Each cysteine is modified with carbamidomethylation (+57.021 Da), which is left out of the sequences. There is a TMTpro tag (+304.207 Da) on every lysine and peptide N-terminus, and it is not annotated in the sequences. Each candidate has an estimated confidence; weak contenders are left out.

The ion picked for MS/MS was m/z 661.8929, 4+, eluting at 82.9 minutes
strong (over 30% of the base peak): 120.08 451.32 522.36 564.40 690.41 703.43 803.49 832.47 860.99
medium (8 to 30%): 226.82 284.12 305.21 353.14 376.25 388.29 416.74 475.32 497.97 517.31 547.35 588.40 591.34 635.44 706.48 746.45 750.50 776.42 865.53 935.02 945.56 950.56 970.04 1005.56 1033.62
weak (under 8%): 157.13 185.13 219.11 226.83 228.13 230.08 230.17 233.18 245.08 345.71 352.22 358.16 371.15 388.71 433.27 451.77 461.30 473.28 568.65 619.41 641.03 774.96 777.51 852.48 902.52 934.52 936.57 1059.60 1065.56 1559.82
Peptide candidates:
#1 AVLDELNKGGDFAALAK (confidence 0.99)
Calculated monoisotopic mass: 2643.5417 Da
Explained peaks:
* 120.08 = imm F
* 157.13 = internal-AL-CO
* 185.13 = internal-AL
* 219.11 = internal-FA
* 228.13 = internal-LN
* 230.08 = internal-GGD
* 245.08 = internal-DE
* 305.21 = tag ion
* 358.16 = internal-LDE
* 376.25 = b1
* 451.32 = y1
* 475.32 = b2
* 522.36 = y2
* 547.35 = internal-NK
* 588.40 = b3
* 635.44 = y3
* 703.43 = b4
* 706.48 = y4
* 746.45 = b8++
* 774.96 = b9++
* 777.51 = y5
* 832.47 = b5
* 852.48 = b11-NH3++
* 860.99 = b11++
* 934.52 = b12++
* 935.02 = b12++ iso1
* 945.56 = b6
* 970.04 = b13++
* 1005.56 = b14++
* 1059.60 = b7
Apparently also in the isolation window: QTGVIFPADSVKL/3 at m/z 661.73, with y2 564.40, b3 591.34, b4 690.41, y4 750.50, b5 803.49, y5 865.53, y6 936.57, b6 950.56, y7 1033.62

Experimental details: Digestion: trypsin. Recorded on Orbitrap Fusion Lumos.